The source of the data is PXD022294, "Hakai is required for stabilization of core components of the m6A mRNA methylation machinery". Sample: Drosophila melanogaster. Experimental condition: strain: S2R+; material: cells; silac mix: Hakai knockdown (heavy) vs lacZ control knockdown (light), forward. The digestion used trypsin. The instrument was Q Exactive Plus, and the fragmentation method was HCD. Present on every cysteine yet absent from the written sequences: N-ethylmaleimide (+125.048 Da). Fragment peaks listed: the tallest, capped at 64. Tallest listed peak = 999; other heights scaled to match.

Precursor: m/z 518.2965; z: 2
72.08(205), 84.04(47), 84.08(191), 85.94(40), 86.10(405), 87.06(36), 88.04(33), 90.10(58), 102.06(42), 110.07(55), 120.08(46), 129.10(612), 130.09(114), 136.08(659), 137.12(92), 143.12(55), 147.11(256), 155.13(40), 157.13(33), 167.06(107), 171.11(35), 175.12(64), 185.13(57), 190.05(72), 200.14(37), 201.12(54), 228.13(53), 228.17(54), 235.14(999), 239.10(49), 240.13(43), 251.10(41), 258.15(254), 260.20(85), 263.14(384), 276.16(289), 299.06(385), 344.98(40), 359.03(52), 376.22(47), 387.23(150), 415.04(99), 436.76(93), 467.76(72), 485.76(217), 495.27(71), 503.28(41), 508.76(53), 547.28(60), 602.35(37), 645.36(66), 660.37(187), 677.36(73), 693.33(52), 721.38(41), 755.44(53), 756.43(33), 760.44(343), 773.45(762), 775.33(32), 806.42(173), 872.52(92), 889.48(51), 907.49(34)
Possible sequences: {"YVLIRDEK": 0.99}
Elemental formula: C47H78N12O14
Calculated monoisotopic mass: 1034.5760 Da
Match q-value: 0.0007
Order taken from the database: R5-D6
What each peak is: 72.08 [Imm-V], 84.04 [Imm-E-H2O], 84.08 [Imm-K-NH3], 86.10 [Imm-L/I], 88.04 [Imm-D], 102.06 [Imm-E], 129.10 [y1-H2O+], 130.09 [y1-NH3+], 136.08 [Imm-Y], 147.11 [y1+], 235.14 [a2+], 258.15 [y2-H2O+], 263.14 [b2+], 276.16 [y2+], 376.22 [b3+], 387.23 [y6++], 436.76 [y7++], 547.28 [y4+], 660.37 [y5+], 755.44 [y6-H2O+], 756.43 [y6-NH3+], 760.44 [b6+], 773.45 [y6+], 872.52 [y7+], 889.48 [b7+]